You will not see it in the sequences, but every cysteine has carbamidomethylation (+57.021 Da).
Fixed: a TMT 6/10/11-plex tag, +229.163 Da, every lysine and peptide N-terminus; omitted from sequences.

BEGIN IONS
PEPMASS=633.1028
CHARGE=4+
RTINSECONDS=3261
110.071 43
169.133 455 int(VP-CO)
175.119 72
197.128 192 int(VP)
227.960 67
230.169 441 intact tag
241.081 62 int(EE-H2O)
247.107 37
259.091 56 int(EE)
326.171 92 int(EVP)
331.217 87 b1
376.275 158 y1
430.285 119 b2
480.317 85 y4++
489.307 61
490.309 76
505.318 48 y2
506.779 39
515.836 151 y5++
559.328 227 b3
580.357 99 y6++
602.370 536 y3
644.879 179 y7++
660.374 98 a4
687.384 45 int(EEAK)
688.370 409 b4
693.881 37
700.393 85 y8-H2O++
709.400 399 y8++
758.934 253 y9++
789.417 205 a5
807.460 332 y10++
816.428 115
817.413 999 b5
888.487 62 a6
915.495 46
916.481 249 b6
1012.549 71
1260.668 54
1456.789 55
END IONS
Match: TVEEEVPVEEEAKPEK
Match confidence: confident, 99%
Modified residues: only the fixed ones | Formula: C103[13C]12H188N21[15N]3O38 | Precursor mass error: -0.4 ppm | Cleavages seen: 15 of 15 | Observed mass: 2528.382 Da | Residues the ladder does not order: none

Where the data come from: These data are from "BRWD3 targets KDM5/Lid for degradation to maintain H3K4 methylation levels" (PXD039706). Taxon: Drosophila melanogaster. Conditions of this sample: material: embryos; time: 18-24 h after egg laying; extract: anti-HA immunoprecipitation; mixed conditions: BRWD3-HA IP and Oregon-R control IP, 3 replicates each. Proteins were subjected to digestion with trypsin. MS instrument: Orbitrap Fusion | fragmentation: HCD.